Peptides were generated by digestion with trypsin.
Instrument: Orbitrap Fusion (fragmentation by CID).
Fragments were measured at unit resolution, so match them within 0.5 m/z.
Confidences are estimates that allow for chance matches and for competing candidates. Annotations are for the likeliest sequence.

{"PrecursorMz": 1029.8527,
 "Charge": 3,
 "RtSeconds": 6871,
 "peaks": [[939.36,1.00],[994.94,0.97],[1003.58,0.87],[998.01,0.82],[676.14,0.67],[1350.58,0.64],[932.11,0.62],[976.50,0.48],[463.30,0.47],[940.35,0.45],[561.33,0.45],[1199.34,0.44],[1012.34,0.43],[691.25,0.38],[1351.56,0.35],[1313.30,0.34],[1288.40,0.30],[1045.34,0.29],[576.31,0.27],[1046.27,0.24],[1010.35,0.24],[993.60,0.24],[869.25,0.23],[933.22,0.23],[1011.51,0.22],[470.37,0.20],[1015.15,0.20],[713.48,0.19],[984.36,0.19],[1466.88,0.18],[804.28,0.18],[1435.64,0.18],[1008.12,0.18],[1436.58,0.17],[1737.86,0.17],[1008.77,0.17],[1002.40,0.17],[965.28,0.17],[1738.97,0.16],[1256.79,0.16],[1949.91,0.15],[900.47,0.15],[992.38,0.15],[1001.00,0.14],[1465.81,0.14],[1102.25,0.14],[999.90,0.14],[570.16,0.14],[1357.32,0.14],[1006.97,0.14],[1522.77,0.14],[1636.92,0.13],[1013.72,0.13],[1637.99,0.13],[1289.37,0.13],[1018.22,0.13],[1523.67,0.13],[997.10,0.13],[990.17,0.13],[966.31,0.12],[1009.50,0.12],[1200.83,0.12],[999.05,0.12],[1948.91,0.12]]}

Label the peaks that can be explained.
463.30 = y2 | 470.37 = y6(2+) | 576.31 = y3 | 691.25 = b4 | 713.48 = y4 or y18-H2O(3+) | 804.28 = b5 | 869.25 = b14(2+) | 900.47 = y14(2+) | 932.11 = b6 | 933.22 = b6 13C | 939.36 = y6 | 940.35 = y6 13C | 965.28 = y15(2+) | 984.36 = y16-H2O(2+) | 992.38 = y7-H2O | 993.60 = y16(2+) | 1010.35 = y7 | 1045.34 = b7 | 1102.25 = b8 | 1199.34 = y20(2+) | 1256.79 = y21(2+) or b21(2+) | 1288.40 = b10 | 1289.37 = b10 13C | 1313.30 = b22(2+) | 1350.58 = y10 | 1351.56 = y10 13C | 1435.64 = b11 | 1436.58 = b11 13C | 1522.77 = b12 | 1523.67 = b12 13C | 1737.86 = b14 | 1738.97 = b14 13C | 1949.91 = b16

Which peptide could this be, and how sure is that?
(tmt)-C(cam)VSDLQIGGEFSNTPDQAPEHISK(tmt) (99%)

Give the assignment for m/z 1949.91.
m/z 1949.91 is due to b16, that is, the first 16 residues (CVSDLQIGGEFSNTPD), charge 1+.

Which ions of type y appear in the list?
y2, y3, y6, y7, y10, y14, y15, y16 and y20.